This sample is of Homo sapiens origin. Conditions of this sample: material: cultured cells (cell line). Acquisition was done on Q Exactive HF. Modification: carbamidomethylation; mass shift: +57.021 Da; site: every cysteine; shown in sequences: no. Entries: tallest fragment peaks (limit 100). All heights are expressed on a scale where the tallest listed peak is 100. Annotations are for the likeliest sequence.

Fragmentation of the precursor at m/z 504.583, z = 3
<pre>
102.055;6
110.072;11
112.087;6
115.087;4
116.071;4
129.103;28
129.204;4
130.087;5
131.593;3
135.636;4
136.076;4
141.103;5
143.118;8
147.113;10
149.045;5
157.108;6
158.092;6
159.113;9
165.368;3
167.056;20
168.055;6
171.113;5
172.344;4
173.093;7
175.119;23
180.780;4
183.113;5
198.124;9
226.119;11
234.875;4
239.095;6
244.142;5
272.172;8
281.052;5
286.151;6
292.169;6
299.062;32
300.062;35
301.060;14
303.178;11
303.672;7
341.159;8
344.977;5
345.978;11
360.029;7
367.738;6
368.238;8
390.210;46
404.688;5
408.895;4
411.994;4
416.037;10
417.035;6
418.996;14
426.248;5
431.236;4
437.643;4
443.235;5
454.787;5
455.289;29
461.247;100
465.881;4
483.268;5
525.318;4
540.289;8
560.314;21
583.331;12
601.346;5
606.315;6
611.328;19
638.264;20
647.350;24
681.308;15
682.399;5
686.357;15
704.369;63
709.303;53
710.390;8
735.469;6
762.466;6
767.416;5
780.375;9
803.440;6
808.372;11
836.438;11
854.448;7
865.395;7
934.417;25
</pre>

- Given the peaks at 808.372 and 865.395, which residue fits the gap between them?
  The step is 57.023; glycine (G) has residue mass 57.021 and matches it.

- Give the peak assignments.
  y1+ +R 175.119, y3+ +GA 303.178, y4+ +S 390.210, y5+ +A 461.247, y6+ +V 560.314, y7+ +S 647.350, y8+ +G 704.369, y9+ +V 803.440, b2+ +SR 244.142, b6+ 638.264, b7+ +A 709.303, b8+ +V 808.372, b8++ 404.688, b9+ +G 865.395, y1-H2O+ 157.108, y1-NH3+ 158.092, y3-NH3+ 286.151, y5-H2O+ 443.235, y8-H2O+ 686.357, b4-H3PO4+ 426.248, b5-H3PO4+ 483.268, b6-H3PO4+ 540.289, b7-H3PO4+ 611.328, b8-H3PO4+ 710.390, b9-H3PO4+ 767.416, b10-H3PO4+ 854.448, b10-H2O+ 934.417, a7+ 681.308, a8+ 780.375, internal-LG-CO 143.118, internal-LG 171.113, immonium R-NH3 112.087

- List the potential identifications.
  SRS[+79.9663]LGGAVGSVASGAR
Certainty: 0.85
Other candidates: S[+79.9663]RSLGGAVGSVASGAR 0.15
Positional isomers that this scan does not fully resolve.

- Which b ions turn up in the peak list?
  b2, b6, b7, b8 and b9.